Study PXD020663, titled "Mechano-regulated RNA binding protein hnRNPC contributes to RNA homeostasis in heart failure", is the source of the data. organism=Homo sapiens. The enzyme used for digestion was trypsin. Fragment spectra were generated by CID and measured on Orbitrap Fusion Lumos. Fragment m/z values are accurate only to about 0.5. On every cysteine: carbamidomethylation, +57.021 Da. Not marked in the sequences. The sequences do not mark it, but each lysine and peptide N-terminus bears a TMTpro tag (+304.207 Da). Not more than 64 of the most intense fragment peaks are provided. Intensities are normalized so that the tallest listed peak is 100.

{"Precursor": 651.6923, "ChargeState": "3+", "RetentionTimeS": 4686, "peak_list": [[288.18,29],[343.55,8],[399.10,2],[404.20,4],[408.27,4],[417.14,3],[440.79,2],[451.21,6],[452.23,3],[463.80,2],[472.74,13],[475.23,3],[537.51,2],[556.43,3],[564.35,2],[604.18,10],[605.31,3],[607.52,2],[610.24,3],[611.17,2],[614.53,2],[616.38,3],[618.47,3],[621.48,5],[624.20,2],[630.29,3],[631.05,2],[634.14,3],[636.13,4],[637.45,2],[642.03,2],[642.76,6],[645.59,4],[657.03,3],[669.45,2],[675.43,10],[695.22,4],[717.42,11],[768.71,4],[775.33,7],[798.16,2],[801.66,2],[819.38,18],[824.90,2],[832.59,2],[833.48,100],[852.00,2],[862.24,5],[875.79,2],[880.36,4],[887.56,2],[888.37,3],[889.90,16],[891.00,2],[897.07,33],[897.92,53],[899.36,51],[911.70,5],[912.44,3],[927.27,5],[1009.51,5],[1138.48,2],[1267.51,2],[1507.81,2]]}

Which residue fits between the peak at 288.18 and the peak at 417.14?
A difference of 128.96 is observed; it matches glutamate (E), residue mass 129.04.

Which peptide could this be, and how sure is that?
VAELYEEELRELR (99%)

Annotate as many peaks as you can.
y2 288.18; b1 404.20; y6^2 408.27; y3 417.14; y7^2 472.74; b2 475.23; y8^2 537.51; b3 604.18; b3 iso1 605.31; y10^2 675.43; b4 717.42; y12^2 775.33; b11^2 833.48; b5 880.36; b12^2 889.90; b6 1009.51; b7 1138.48; b8 1267.51

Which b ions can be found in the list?
b1, b2, b3, b4, b5, b6, b7, b8, b11 and b12.

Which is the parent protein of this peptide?
Desmin (DES, P17661), residues 151 to 163.